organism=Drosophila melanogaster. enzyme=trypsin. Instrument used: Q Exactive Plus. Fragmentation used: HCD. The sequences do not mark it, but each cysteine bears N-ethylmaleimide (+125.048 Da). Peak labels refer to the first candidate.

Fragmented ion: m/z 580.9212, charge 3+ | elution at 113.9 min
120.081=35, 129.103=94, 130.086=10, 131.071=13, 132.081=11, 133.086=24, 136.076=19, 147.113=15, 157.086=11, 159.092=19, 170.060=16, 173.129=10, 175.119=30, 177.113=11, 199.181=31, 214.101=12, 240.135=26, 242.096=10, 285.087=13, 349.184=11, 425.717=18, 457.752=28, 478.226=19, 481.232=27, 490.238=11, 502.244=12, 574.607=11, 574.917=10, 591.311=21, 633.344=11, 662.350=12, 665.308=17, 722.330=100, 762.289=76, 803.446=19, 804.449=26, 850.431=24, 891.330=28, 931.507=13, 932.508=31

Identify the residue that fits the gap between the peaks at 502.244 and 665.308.
Observed difference: 163.064. Matching residue: tyrosine (Y). Residue mass: 163.063.

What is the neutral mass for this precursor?
The neutral mass is 1739.742 Da, from (m/z − 1.00728) × 3.

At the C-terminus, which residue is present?
Arginine [R].

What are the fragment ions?
y1	175.119
y3	502.244
y4	665.308
y5	722.330
y6	850.431
y6^2	425.717
y7^2	490.238
b5	762.289
b6	891.330
y7-H2O^2	481.232
parent-H2O^3	574.917
F immonium	120.081
Y immonium	136.076

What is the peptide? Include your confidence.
{"CRDFDEKGYCVR": "99%"}

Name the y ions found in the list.
y1, y3, y4, y5, y6 and y7.